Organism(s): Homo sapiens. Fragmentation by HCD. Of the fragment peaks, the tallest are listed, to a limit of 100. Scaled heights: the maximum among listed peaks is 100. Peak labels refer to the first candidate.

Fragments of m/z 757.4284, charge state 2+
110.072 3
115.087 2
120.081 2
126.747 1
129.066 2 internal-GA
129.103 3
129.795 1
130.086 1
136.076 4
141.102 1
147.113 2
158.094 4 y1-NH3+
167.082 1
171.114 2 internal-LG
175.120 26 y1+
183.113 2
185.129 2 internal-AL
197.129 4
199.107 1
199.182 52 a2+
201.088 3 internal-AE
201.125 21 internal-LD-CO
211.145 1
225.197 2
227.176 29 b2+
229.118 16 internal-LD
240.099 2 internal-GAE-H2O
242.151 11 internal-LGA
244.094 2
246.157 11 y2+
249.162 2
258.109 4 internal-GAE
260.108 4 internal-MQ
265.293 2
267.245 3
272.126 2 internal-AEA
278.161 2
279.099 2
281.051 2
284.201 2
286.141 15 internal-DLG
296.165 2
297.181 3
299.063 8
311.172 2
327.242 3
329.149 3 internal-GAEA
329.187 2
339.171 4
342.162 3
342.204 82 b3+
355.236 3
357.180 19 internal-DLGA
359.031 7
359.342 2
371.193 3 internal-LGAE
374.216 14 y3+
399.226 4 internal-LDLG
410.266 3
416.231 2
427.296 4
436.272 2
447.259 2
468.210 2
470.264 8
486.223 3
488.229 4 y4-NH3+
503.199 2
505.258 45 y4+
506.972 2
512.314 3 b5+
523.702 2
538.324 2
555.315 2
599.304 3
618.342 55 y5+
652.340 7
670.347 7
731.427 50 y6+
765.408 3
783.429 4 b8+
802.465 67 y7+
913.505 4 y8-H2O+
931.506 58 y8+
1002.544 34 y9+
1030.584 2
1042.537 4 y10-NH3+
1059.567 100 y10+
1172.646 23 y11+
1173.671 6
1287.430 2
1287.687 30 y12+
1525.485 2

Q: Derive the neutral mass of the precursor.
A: Neutral mass = 2 × (m/z − 1.00728) = 1512.842 Da.

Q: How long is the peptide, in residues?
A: The peptide is 14 residues long.

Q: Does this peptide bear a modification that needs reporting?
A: No modifications to list.

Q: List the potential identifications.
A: {"ILDLGAEALIMQAR": "very strong, 99%"}